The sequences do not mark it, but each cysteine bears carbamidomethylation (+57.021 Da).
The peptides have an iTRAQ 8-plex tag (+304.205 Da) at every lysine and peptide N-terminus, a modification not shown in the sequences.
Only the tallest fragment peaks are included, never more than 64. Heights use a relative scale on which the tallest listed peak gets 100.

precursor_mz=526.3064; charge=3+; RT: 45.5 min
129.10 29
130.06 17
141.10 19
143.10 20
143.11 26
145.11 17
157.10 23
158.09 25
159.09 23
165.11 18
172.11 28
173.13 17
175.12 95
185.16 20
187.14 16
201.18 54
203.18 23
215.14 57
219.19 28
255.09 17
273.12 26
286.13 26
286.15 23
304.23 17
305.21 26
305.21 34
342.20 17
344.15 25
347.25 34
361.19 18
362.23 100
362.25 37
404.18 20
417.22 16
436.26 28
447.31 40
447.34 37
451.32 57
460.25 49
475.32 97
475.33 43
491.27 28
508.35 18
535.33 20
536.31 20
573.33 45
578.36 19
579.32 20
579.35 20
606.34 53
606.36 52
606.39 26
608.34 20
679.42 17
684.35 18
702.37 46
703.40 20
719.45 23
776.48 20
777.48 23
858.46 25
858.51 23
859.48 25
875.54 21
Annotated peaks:
175.12  y1
361.19  y3
460.25  y4
573.33  y5
702.37  y6
858.46  y8
608.34  y11 2+
362.23  b1
475.32  b2
606.36  b3
719.45  b4
776.48  b5
875.54  b6
158.09  y1-NH3
273.12  y2-NH3
344.15  y3-NH3
447.31  a2
578.36  a3
342.20  internal-VEL
305.21  cleaved tag
Call: GLMLGVELVADR
Reliability: 99%
Mods: only the fixed ones; Theoretical neutral mass: 1575.8961 Da; Precursor mass error: +0.8 ppm; Intensity explained: 41%; Bond coverage: 10 of 11; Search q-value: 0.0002; Source protein: alanine--glyoxylate transaminase (Ahy_B02g061478, A0A445AL94); Protein positions: 406-417; Protein's organism: Arachis hypogaea; Measured neutral mass: 1575.897 Da

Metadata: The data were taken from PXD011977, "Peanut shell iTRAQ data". The sample under study is from Arachis hypogaea. Experimental condition: run type: fraction series; material: shell; extract: high-pH reversed-phase peptide fraction; itraq channels: mixed treatment conditions. Digestion protease: trypsin. The instrument was TripleTOF 5600.